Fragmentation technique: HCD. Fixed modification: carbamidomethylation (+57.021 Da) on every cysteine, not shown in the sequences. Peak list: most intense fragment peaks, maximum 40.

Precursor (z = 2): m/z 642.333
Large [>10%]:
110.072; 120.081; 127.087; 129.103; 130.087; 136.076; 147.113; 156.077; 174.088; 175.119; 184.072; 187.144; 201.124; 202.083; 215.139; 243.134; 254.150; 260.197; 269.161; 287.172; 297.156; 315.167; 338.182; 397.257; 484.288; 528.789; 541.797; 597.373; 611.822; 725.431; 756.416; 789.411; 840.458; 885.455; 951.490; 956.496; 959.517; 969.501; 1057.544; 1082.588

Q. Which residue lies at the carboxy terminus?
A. The residue is lysine (K).

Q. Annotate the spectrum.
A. 969.501 is y8 | 840.458 is y7 | 202.083 is b2 | 484.288 is y4 | 297.156 is b3-H2O | 315.167 is b3 | 147.113 is y1 | 201.124 is internal LS | 129.103 is y1-H2O | 597.373 is y5 | 260.197 is y2 | 187.144 is internal TL-CO | 397.257 is y3 | 725.431 is y6 | 215.139 is internal TL | 110.072 is Imm-H | 951.490 is y8-H2O | 1082.588 is y9 | 130.087 is y1-NH3 | 184.072 is b2-H2O | 243.134 is internal LE | 338.182 is internal LSH | 174.088 is a2 | 541.797 is y9++ | 287.172 is a3

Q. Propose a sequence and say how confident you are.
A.
* (+43.01)-GTLEDQLSHLK: almost certain

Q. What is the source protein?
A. Alpha-actinin-4 (ACTN4, O43707), residues 681 to 691.

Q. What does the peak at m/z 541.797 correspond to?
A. At m/z 541.797: y9++, corresponding to the last 9 residues (LEDQLSHLK), charge 2+.

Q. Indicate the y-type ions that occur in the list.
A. y1, y2, y3, y4, y5, y6, y7, y8 and y9.

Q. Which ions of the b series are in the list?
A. b2 and b3.